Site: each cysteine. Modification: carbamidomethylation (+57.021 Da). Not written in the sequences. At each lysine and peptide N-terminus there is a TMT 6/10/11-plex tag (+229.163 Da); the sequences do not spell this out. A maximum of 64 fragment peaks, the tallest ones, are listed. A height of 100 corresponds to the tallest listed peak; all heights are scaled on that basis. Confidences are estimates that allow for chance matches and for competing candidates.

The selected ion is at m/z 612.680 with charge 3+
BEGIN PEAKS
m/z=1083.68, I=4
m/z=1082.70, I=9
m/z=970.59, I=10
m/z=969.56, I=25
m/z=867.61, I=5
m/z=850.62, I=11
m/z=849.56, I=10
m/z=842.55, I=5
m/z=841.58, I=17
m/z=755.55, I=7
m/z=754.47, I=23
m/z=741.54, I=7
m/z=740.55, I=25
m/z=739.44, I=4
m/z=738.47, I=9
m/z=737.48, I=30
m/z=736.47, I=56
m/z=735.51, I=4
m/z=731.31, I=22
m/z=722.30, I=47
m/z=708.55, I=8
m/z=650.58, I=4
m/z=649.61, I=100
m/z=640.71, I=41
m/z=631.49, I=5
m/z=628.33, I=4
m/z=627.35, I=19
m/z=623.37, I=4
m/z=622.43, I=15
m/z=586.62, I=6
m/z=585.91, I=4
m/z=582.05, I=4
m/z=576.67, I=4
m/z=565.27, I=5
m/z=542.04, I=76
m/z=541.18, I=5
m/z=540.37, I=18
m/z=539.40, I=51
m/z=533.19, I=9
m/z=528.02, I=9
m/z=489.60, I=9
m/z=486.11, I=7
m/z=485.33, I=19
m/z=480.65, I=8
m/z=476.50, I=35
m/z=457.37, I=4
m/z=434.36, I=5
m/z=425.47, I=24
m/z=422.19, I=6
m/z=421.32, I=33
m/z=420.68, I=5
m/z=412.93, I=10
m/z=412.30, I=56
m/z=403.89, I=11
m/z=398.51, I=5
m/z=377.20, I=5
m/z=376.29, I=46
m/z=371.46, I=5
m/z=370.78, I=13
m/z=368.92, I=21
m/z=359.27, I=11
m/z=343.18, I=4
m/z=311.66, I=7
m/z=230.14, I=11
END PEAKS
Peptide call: EPGNLTQLNTYK
How sure: firm
Molecular formula: C76[13C]8H136N18[15N]2O25
Theoretical neutral mass: 1835.0195 Da
Explained intensity: 67%
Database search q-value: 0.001
Protein's organism: Pelagomonas calceolata
Measured neutral mass: 1835.018 Da
Peaks accounted for:
BEGIN PEAKS
m/z=1083.68, I=4 b8 iso1
m/z=1082.70, I=9 b8
m/z=970.59, I=10 b7 iso1
m/z=969.56, I=25 b7
m/z=867.61, I=5 y5
m/z=850.62, I=11 y5-NH3
m/z=849.56, I=10 y5-H2O
m/z=842.55, I=5 b6 iso1
m/z=841.58, I=17 b6
m/z=755.55, I=7 y4 iso1
m/z=754.47, I=23 y4
m/z=741.54, I=7 b5 iso1
m/z=740.55, I=25 b5
m/z=739.44, I=4 none
m/z=738.47, I=9 none
m/z=737.48, I=30 none
m/z=736.47, I=56 y4-H2O
m/z=735.51, I=4 none
m/z=731.31, I=22 none
m/z=722.30, I=47 none
m/z=708.55, I=8 none
m/z=650.58, I=4 none
m/z=649.61, I=100 b10 2+
m/z=640.71, I=41 none
m/z=631.49, I=5 none
m/z=628.33, I=4 b4 iso1
m/z=627.35, I=19 b4
m/z=623.37, I=4 none
m/z=622.43, I=15 y3-H2O
m/z=586.62, I=6 none
m/z=585.91, I=4 none
m/z=582.05, I=4 none
m/z=576.67, I=4 none
m/z=565.27, I=5 none
m/z=542.04, I=76 b8 2+
m/z=541.18, I=5 none
m/z=540.37, I=18 y2 iso1
m/z=539.40, I=51 y2
m/z=533.19, I=9 none
m/z=528.02, I=9 none
m/z=489.60, I=9 none
m/z=486.11, I=7 none
m/z=485.33, I=19 a3 or b7 2+
m/z=480.65, I=8 none
m/z=476.50, I=35 b7-H2O 2+
m/z=457.37, I=4 none
m/z=434.36, I=5 y5 2+
m/z=425.47, I=24 none
m/z=422.19, I=6 none
m/z=421.32, I=33 b6 2+
m/z=420.68, I=5 none
m/z=412.93, I=10 none
m/z=412.30, I=56 b6-H2O 2+
m/z=403.89, I=11 none
m/z=398.51, I=5 none
m/z=377.20, I=5 y1 iso1
m/z=376.29, I=46 y1
m/z=371.46, I=5 none
m/z=370.78, I=13 b5 2+
m/z=368.92, I=21 none
m/z=359.27, I=11 b1
m/z=343.18, I=4 none
m/z=311.66, I=7 none
m/z=230.14, I=11 none
END PEAKS

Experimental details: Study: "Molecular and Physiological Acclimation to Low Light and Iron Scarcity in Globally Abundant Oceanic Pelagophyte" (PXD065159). Taxonomy: Pelagomonas calceolata. Proteins were subjected to digestion with trypsin. Data were collected with CID fragmentation on LTQ Orbitrap Velos. The fragment scans are low resolution (about ±0.5 m/z).